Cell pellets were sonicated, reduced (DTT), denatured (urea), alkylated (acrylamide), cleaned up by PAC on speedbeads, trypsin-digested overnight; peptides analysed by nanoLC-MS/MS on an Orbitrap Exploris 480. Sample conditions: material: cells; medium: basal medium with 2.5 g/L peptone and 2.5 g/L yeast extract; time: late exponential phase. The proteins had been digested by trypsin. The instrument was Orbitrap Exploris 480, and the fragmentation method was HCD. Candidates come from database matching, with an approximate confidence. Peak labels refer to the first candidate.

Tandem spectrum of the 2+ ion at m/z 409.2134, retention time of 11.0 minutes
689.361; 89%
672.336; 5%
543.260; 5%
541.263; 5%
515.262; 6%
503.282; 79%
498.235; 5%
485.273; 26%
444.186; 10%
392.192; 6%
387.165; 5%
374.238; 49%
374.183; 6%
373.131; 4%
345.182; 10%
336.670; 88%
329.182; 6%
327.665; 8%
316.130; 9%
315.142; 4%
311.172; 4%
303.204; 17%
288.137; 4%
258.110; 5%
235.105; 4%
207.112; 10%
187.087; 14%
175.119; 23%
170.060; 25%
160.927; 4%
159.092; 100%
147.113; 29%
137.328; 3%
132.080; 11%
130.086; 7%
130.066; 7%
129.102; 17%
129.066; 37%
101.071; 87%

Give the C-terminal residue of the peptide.
Lysine (K)

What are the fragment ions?
y1 +K = 147.11, y3 +GV = 303.20, y4 +A = 374.24, y5 +E = 503.28, y6 +W = 689.36, y6++ = 345.18, b2 +GA = 129.07, b3 +W = 315.14, b4 +E = 444.19, y1-H2O = 129.10, y1-NH3 = 130.09, y5-H2O = 485.27, y6-NH3 = 672.34, y6-NH3++ = 336.67, a2 = 101.07, EAG internal = 258.11, WE internal = 316.13, AWE internal = 387.17, imm. W = 159.09

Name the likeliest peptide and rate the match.
GAWEAGVK
Chance of being right: 0.98

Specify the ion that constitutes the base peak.
Peak at m/z 159.092, assigned imm. W: the immonium ion of tryptophan.